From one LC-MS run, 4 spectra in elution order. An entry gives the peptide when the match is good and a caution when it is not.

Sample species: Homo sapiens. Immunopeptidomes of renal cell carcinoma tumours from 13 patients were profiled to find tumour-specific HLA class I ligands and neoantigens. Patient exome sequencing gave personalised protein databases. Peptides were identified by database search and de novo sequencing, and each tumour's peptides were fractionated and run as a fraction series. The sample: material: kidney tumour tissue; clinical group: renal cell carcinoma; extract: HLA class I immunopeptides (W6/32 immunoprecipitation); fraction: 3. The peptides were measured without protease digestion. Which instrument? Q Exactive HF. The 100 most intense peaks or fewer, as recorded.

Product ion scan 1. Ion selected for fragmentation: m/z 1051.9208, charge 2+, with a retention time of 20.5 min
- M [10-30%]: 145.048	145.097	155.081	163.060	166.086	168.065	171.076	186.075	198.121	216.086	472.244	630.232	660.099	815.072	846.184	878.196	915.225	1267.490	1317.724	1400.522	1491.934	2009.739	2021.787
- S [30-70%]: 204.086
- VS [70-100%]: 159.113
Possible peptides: none found

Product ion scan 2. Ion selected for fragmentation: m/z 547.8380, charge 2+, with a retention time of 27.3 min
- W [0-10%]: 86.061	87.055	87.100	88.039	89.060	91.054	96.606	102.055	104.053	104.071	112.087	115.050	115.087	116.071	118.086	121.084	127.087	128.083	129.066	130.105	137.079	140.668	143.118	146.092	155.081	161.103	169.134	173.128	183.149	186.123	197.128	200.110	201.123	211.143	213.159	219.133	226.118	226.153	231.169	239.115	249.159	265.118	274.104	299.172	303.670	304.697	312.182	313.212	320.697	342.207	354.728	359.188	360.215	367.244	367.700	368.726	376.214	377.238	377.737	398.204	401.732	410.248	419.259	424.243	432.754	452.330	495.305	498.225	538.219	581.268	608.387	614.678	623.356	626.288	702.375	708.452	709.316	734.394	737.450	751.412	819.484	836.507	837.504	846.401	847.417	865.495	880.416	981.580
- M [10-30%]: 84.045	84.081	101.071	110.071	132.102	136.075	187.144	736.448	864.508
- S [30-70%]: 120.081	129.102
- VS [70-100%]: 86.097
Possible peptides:
1) LPRIQQQIV | very likely
PTMs: none | Species: Homo sapiens | Stretches of unproven order: I4-Q5
Peak assignments: y1 118.09 | y2 231.17 | y8 981.58 | b2 211.14 | b3 367.24 | b5 608.39 | b5²⁺ 304.70 | b6 736.45 | b6²⁺ 368.73 | b7 864.51 | b7²⁺ 432.75 | y2-H2O 213.16 | b6-NH3²⁺ 360.22 | b7-NH3²⁺ 424.24 | a2 183.15 | a6 708.45 | a7 836.51 | internal PRIQ 495.31 | internal PRIQQ 623.36 | imm. Q-NH3 84.05 | imm. L/I 86.10 | imm. Q 101.07 | imm. R-NH3 112.09 | imm. L/I 13C 87.10 | b6 13C 737.45 | a7 13C 837.50

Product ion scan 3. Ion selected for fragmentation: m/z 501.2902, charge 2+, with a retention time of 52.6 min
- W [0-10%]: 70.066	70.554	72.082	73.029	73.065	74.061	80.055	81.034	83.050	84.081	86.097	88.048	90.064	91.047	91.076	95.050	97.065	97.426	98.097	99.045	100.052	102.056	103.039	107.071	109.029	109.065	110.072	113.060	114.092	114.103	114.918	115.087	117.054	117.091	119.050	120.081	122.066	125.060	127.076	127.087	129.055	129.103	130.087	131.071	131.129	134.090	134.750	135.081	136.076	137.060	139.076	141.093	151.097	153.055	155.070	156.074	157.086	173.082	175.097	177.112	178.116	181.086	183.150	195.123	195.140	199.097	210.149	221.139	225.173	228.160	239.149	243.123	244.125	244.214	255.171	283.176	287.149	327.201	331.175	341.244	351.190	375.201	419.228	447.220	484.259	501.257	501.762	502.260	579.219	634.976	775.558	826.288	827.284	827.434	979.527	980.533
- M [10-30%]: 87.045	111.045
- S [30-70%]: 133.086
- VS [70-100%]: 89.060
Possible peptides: unassigned

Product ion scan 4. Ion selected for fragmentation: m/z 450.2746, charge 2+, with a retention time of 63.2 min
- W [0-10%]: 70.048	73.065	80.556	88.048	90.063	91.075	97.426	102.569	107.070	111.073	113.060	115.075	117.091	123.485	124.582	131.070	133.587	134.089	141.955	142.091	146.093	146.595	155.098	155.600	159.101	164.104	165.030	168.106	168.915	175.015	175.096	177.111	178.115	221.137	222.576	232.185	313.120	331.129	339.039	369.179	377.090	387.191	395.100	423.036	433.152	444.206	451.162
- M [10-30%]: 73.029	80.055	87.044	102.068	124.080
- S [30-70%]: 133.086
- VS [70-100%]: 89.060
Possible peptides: unassigned